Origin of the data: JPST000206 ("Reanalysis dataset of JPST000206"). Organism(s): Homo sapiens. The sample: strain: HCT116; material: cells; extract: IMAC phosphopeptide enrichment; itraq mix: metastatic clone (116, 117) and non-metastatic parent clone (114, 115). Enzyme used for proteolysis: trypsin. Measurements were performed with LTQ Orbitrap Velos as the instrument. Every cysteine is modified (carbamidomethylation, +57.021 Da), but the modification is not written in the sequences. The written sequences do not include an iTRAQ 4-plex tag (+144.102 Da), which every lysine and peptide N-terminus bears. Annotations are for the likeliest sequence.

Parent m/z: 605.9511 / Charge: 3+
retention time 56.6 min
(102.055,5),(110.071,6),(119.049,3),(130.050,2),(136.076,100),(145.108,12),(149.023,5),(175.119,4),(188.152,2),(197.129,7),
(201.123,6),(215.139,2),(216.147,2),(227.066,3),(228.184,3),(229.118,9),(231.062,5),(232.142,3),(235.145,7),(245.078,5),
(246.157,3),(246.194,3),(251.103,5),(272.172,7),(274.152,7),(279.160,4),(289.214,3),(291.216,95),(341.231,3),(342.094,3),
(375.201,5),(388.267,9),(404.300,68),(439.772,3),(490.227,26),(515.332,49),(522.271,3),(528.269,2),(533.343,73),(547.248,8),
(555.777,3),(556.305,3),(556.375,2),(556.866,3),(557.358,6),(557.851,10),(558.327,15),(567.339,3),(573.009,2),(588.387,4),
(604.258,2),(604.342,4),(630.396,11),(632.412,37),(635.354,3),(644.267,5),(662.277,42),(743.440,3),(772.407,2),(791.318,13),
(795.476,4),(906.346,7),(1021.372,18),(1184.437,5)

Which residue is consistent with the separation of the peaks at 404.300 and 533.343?
The gap is 129.043, which matches glutamate (E), residue mass 129.043.

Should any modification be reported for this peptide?
No, there is none to report.

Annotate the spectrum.
y1 at 291.22 | y2 at 404.30 | y3 at 533.34 | y4 at 632.41 | y5 at 795.48 | b1 at 274.15 | b2 at 375.20 | b3 at 490.23 | b4 at 547.25 | b5 at 662.28 | b6 at 791.32 | b7 at 906.35 | b8 at 1021.37 | b9 at 1184.44 | y3-H2O at 515.33 | b5-H2O at 644.27 | a1 at 246.16 | int. VE-CO at 201.12 | int. DE-H2O at 227.07 | int. VE at 229.12 | int. DD at 231.06 | int. DE at 245.08 | immonium E at 102.06 | immonium Y at 136.08 | intact tag at 145.11

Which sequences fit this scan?
ETDGDEDDYVEIK
Reliability: near certain, 99%

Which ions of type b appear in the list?
b1, b2, b3, b4, b5, b6, b7, b8 and b9.

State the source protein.
Pleckstrin homology domain-containing family G member 1 (PLEKHG1, Q9ULL1), residues 1272 to 1284.

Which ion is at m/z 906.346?
m/z 906.346 corresponds to b7, i.e. the first 7 residues (ETDGDED), charge 1+.

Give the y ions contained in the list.
y1, y2, y3, y4 and y5.